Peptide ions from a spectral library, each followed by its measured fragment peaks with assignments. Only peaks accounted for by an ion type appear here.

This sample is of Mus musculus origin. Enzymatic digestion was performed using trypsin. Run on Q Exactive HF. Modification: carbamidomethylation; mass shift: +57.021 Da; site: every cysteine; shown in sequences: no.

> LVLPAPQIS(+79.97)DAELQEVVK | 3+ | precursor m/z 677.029
101.072;0.029 = imm. Q
129.104;0.075 = y1-H2O
130.089;0.086 = y1-NH3
141.104;0.048 = internal PA-CO
147.116;0.101 = y1
169.100;0.045 = internal PA
185.166;0.606 = a2
198.127;0.026 = internal PQ-CO
211.147;0.052 = internal LP
213.161;0.649 = b2
226.120;0.264 = internal PQ
246.186;0.099 = y2
258.112;0.072 = internal QE
282.187;0.082 = internal LPA
326.250;0.080 = b3
339.208;0.054 = internal PQI
345.255;0.080 = y3
371.200;0.036 = internal ELQ
394.215;0.078 = internal PAPQ
474.302;0.094 = y4
602.368;0.110 = y5
715.433;0.231 = y6
754.904;0.049 = y14-H3PO4++
844.491;0.159 = y7
915.534;0.145 = y8
1099.586;0.073 = y10-H3PO4
1212.654;0.219 = y11-H3PO4
1437.755;1.000 = y13-H3PO4
Confidence: 0.99